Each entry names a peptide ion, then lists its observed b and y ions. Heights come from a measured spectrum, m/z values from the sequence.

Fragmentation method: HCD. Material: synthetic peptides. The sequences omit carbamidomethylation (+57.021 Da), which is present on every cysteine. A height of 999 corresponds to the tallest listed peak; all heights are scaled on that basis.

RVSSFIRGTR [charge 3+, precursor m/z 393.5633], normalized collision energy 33
175.119 519 y1
256.177 55 b2
276.167 49 y2
289.158 38 b5^2+
301.690 59 y5^2+
333.188 539 y3
343.209 74 b3
375.224 112 y6^2+
418.741 98 y7^2+
423.751 88 b7^2+
430.241 732 b4
452.262 30 b8^2+
462.257 630 y8^2+
489.289 131 y4
502.785 159 b9^2+
511.791 999 y9^2+
577.309 790 b5
690.393 111 b6

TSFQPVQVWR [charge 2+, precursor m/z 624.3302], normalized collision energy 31
175.119 28 y1
189.087 55 b2
336.155 25 b3
361.198 46 y2
392.727 63 y6^2+
456.756 2 y7^2+
460.267 33 y3
464.214 27 b4
530.290 2 y8^2+
561.267 2 b5
588.325 60 y4
687.394 35 y5
784.446 999 y6
912.505 115 y7
1059.573 52 y8
1146.605 4 y9

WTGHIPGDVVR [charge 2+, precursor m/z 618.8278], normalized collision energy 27
175.119 61 y1
288.134 26 b2
373.256 74 y3
446.754 59 y8^2+
475.264 161 y9^2+
482.215 169 b4
525.788 113 y10^2+
545.304 24 y5
595.299 311 b5
642.357 999 y6
692.352 10 b6
755.441 179 y7
864.400 20 b8
892.500 23 y8
949.521 110 y9
963.468 10 b9
1050.569 22 y10
1062.537 9 b10

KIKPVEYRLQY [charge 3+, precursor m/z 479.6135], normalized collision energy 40
182.081 733 y1
234.171 19 b4^2+
242.186 441 b2
283.705 12 b5^2+
310.140 51 y2
370.281 134 b3
423.224 26 y3
467.334 26 b4
507.808 138 b8^2+
534.280 118 y8^2+
564.350 60 b9^2+
566.402 25 b5
579.325 440 y4
598.327 57 y9^2+
695.445 15 b6
742.388 999 y5
871.431 862 y6
970.499 225 y7
1067.552 508 y8

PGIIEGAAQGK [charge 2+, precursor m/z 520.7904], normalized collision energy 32
147.113 111 y1
155.081 999 b2
204.134 188 y2
268.166 973 b3
332.193 163 y3
381.250 175 b4
387.211 32 y8^2+
403.230 140 y4
474.267 77 y5
510.292 133 b5
531.289 655 y6
638.351 47 b7
660.331 881 y7
709.388 49 b8
773.415 927 y8
837.446 29 b9
886.499 207 y9
943.521 500 y10

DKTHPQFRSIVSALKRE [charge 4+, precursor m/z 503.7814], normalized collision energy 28
148.060 141 y1
244.129 160 b2
273.174 71 y4^2+
304.162 35 y2
308.692 33 y5^2+
345.177 68 b3
352.208 69 y6^2+
401.743 24 y7^2+
404.216 25 b10^3+
432.257 157 y3
435.926 14 y11^3+
437.239 103 b11^3+
466.249 75 b12^3+
482.236 215 b4
489.928 28 b13^3+
510.963 999 y13^3+
545.341 119 y4
556.650 559 y14^3+
570.321 23 b15^3+
590.332 937 y15^3+
605.820 74 b10^2+
616.378 60 y5
633.030 25 y16^3+
653.385 35 y11^2+
655.354 65 b11^2+
698.870 59 b12^2+
703.410 108 y6
717.415 29 y12^2+
734.389 98 b13^2+
765.941 499 y13^2+

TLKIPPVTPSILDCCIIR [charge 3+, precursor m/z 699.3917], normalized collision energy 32
175.119 510 y1
215.139 299 b2
277.189 74 b5^2+
288.203 96 y2
325.715 206 b6^2+
343.234 87 b3
375.250 47 b7^2+
401.287 56 y3
425.773 58 b8^2+
456.318 343 b4
553.371 124 b5
561.318 195 y4
623.818 482 y10^2+
674.342 113 y11^2+
721.348 559 y5
749.492 315 b7
820.929 139 y14^2+
836.375 999 y6
850.540 434 b8
949.459 937 y7
1062.543 298 y8
1149.575 333 y9
1246.628 454 y10
1347.676 52 y11

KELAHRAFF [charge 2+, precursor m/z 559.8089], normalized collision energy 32
166.086 114 y1
258.145 94 b2
313.155 50 y2
339.180 43 y5^2+
368.217 27 b6^2+
371.229 70 b3
374.698 40 y6^2+
403.735 59 b7^2+
431.240 107 y7^2+
442.266 48 b4
477.269 230 b8^2+
495.761 81 y8^2+
540.293 161 y4
579.325 28 b5
677.352 427 y5
735.426 30 b6
748.389 638 y6
806.463 28 b7
861.473 999 y7
953.532 41 b8
990.516 747 y8